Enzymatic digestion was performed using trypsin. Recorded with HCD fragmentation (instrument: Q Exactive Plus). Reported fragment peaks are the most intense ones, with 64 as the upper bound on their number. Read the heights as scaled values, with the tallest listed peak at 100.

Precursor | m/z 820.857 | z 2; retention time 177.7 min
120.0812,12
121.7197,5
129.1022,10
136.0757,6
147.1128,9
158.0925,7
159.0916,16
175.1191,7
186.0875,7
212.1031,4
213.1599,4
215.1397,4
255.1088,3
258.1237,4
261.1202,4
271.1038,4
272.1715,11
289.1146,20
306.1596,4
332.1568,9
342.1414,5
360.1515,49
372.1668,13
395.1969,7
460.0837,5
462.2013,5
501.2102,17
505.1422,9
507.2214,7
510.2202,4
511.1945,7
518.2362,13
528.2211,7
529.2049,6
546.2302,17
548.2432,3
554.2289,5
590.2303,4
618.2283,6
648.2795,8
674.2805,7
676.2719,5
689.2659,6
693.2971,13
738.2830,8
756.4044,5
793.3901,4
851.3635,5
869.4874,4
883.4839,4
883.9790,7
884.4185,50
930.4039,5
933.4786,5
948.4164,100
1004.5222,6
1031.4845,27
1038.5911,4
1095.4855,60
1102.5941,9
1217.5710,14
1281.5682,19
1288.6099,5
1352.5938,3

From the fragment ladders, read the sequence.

The precursor appears at m/z 820.857 with charge 2+; its neutral mass is 1639.699 Da.

y-ion ladder, read starting at the C-terminus, from H2O plus a proton (19.018):
y1 147.1128: +128.0950 = K
y3 395.1969: +248.0841 = a gap that could be M(+15.99) + T
y4 510.2202: +115.0233 = D
y5 738.2830: +228.0628 = C(+125.05)
y6 851.3635: +113.0805 = L/I
y7 948.4164: +97.0529 = P
y8 1095.4855: +147.0691 = F
y9 1281.5682: +186.0827 = W
y10 1352.5938: +71.0256 = A
Gap from the last y ion to MH+: 288.11 = unidentified residues

b series, N-terminal residue first, counted from a proton (1.007):
b? 289.1146: +288.1073 = unidentified residues
b? 360.1515: +71.0369 = A
b? 546.2302: +186.0787 = W
b? 693.2971: +147.0669 = F

Together the steps give <288.1073>AWFPLC[Nethylmaleimide]D<248.0841>K, with each open stretch written as its mass. Mass does not tell L from I, so L stands for either.

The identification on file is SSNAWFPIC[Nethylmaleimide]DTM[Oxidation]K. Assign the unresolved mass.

- SSN: calculated 288.107, observed 288.1073
- TM[Oxidation]: calculated 248.083, observed 248.0841
Calculated mass 1639.701 Da; observed 1639.699 Da.

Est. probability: 99%
Identified fragments: 147.1128 y1 | 395.1969 y3 | 510.2202 y4 | 738.2830 y5 | 851.3635 y6 | 948.4164 y7 | 1095.4855 y8 | 548.2432 y8²⁺ | 1281.5682 y9 | 1352.5938 y10 | 289.1146 b3 | 360.1515 b4 | 546.2302 b5 | 693.2971 b6 | 129.1022 y1-H2O | 674.2805 y5-CH4SO | 884.4185 y7-CH4SO | 930.4039 y7-H2O | 1031.4845 y8-CH4SO | 1217.5710 y9-CH4SO | 1288.6099 y10-CH4SO | 271.1038 b3-H2O | 342.1414 b4-H2O | 528.2211 b5-H2O | 529.2049 b5-NH3 | 676.2719 b6-NH3 | 261.1202 a3 | 332.1568 a4 | 518.2362 a5 | 158.0925 int NA-CO | 186.0875 int NA | 258.1237 int AW | 372.1668 int NAW | 554.2289 int PIC[Nethylmaleimide]D | 120.0812 immonium F | 159.0916 immonium W